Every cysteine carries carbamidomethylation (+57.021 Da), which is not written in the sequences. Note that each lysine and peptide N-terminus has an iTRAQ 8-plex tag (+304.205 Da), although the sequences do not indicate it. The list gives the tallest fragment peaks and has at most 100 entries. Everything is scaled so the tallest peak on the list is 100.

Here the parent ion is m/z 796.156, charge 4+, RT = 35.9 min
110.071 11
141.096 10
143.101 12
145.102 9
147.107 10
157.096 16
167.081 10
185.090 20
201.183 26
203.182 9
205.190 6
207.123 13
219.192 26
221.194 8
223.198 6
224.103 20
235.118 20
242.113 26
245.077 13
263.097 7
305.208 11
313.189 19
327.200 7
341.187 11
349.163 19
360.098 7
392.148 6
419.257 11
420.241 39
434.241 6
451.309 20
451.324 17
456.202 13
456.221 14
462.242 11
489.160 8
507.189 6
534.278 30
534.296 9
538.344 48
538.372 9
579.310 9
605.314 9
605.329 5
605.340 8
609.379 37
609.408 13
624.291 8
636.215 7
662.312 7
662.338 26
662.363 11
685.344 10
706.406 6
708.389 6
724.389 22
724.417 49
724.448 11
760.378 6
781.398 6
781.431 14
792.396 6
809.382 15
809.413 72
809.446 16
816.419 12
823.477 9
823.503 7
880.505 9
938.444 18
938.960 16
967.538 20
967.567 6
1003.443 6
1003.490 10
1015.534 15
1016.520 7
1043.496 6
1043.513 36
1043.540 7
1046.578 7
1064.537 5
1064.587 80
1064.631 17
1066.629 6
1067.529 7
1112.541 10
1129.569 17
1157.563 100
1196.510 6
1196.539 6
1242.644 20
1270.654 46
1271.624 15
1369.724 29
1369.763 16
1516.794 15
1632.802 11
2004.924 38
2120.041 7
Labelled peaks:
  110.071 H immonium
  157.096 GV internal
  167.081 PS-H2O internal
  185.090 PS internal
  207.123 PH-CO internal
  224.103 PSG-H2O internal
  235.118 PH internal
  242.113 PSG internal
  245.077 DE internal
  349.163 PHN internal
  392.148 FDE internal
  420.241 b1
  451.324 y1
  534.278 b2
  538.344 y2
  605.314 b3
  609.379 y3
  662.338 b4
  706.406 y4-H2O
  724.417 y4
  792.396 b5-NH3
  809.413 b5
  816.419 b12++
  823.477 y5
  880.505 y6
  938.444 b14++
  967.538 y7
  1043.513 b7
  1046.578 y8-H2O
  1064.587 y8
  1129.569 y18-H2O++
  1157.563 b8
  1270.654 b9
  1369.724 b10
  1516.794 b11
  2004.924 b15
Candidate sequences:
- N[Deamidated]NAGFPHNIVFDEDEIPSGVDASK - likely, 65%
- NN[Deamidated]AGFPHNIVFDEDEIPSGVDASK - long shot, 35%
The peaks do not settle the modification site.
Measured neutral mass: 3180.595 Da

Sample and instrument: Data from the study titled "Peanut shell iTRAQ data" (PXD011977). Taxonomy: Arachis hypogaea. Digestion enzyme: trypsin. Instrument = TripleTOF 5600.